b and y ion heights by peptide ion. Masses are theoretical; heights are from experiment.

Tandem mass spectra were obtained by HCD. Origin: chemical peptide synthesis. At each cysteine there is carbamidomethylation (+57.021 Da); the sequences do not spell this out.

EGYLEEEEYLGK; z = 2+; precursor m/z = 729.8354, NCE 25
147.113 ... 0.04 = y1, 187.071 ... 0.14 = b2, 204.134 ... 0.49 = y2, 317.218 ... 0.23 = y3
350.135 ... 0.55 = b3, 463.219 ... 0.09 = b4, 480.282 ... 0.19 = y4, 555.272 ... 0.09 = y9²⁺
592.261 ... 0.07 = b5, 609.324 ... 0.16 = y5, 636.803 ... 0.09 = y10²⁺, 738.367 ... 0.30 = y6
850.346 ... 0.01 = b7, 867.409 ... 0.98 = y7, 996.452 ... 1.00 = y8, 1109.536 ... 0.44 = y9
1142.452 ... 0.03 = b9, 1255.536 ... 0.03 = b10, 1272.599 ... 0.04 = y10, 1329.621 ... 0.03 = y11

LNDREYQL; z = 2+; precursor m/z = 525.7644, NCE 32
132.102 ... 0.36 = y1, 228.134 ... 0.18 = b2, 260.160 ... 0.07 = y2, 314.656 ... 0.04 = b5²⁺
396.188 ... 0.19 = b6²⁺, 460.217 ... 0.10 = b7²⁺, 499.262 ... 0.10 = b4, 628.305 ... 0.38 = b5
708.367 ... 0.10 = y5, 791.368 ... 1.00 = b6, 823.394 ... 0.38 = y6, 919.427 ... 0.64 = b7
937.437 ... 0.64 = y7

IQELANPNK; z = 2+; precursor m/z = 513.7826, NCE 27
147.113 ... 0.02 = y1, 242.150 ... 0.47 = b2, 261.156 ... 0.02 = y2, 328.690 ... 0.01 = y6²⁺
358.208 ... 0.26 = y3, 371.193 ... 0.16 = b3, 457.241 ... 0.12 = y8²⁺, 472.251 ... 0.13 = y4
484.277 ... 0.02 = b4, 543.289 ... 0.18 = y5, 555.314 ... 0.02 = b5, 656.373 ... 0.23 = y6
669.357 ... 0.02 = b6, 785.415 ... 1.00 = y7, 913.474 ... 0.13 = y8

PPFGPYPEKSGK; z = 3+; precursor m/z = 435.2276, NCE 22
323.182 ... 0.89 = y6²⁺, 399.203 ... 0.67 = b4, 419.261 ... 0.11 = y4, 496.255 ... 0.33 = b5
548.304 ... 0.22 = y5, 555.285 ... 0.11 = y10²⁺, 603.811 ... 0.78 = y11²⁺, 645.357 ... 1.00 = y6
659.319 ... 0.56 = b6

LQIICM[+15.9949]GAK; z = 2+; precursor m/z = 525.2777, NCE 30
147.113 ... 0.06 = y1, 242.150 ... 0.95 = b2, 275.171 ... 0.05 = y3, 348.164 ... 0.04 = y6²⁺
355.234 ... 0.13 = b3, 422.207 ... 0.08 = y4, 468.736 ... 0.02 = y8²⁺, 582.237 ... 0.36 = y5
695.321 ... 0.53 = y6, 808.406 ... 1.00 = y7, 936.464 ... 0.06 = y8

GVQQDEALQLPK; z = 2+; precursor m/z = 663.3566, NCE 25
147.113 ... 0.07 = y1, 157.097 ... 0.17 = b2, 244.166 ... 1.00 = y2, 285.156 ... 0.24 = b3
357.250 ... 0.38 = y3, 413.214 ... 0.05 = b4, 485.308 ... 0.20 = y4, 521.282 ... 0.01 = y9²⁺
528.241 ... 0.06 = b5, 585.312 ... 0.42 = y10²⁺, 598.392 ... 0.16 = y5, 657.284 ... 0.04 = b6
669.429 ... 0.16 = y6, 728.321 ... 0.05 = b7, 798.472 ... 0.15 = y7, 841.405 ... 0.09 = b8
913.499 ... 0.37 = y8, 969.464 ... 0.11 = b9, 1041.557 ... 0.33 = y9, 1082.548 ... 0.22 = b10
1169.616 ... 0.09 = y10, 1179.600 ... 0.01 = b11

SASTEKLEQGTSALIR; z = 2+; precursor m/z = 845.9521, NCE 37
159.076 ... 0.31 = b2, 175.119 ... 0.33 = y1, 246.108 ... 0.12 = b3, 288.203 ... 0.07 = y2
347.156 ... 0.04 = b4, 401.287 ... 0.06 = y3, 476.199 ... 0.06 = b5, 559.356 ... 0.07 = y5
604.294 ... 0.03 = b6, 608.356 ... 0.15 = y11²⁺, 660.404 ... 0.08 = y6, 672.878 ... 0.02 = y12²⁺
717.425 ... 0.51 = y7, 723.402 ... 0.02 = y13²⁺, 766.918 ... 0.03 = y14²⁺, 802.436 ... 0.01 = y15²⁺
845.484 ... 0.62 = y8, 974.527 ... 1.00 = y9, 1087.611 ... 0.99 = y10, 1215.706 ... 0.35 = y11
1344.748 ... 0.15 = y12, 1445.796 ... 0.05 = y13, 1532.828 ... 0.03 = y14

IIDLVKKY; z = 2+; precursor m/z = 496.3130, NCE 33
182.081 ... 0.27 = y1, 227.175 ... 0.29 = b2, 310.176 ... 0.30 = y2, 325.715 ... 0.02 = y5²⁺
342.202 ... 0.42 = b3, 383.229 ... 0.09 = y6²⁺, 438.271 ... 0.43 = y3, 439.771 ... 0.27 = y7²⁺
455.286 ... 0.06 = b4, 537.340 ... 0.18 = y4, 554.355 ... 0.02 = b5, 650.424 ... 0.19 = y5
765.451 ... 1.00 = y6, 810.545 ... 0.01 = b7, 878.535 ... 0.29 = y7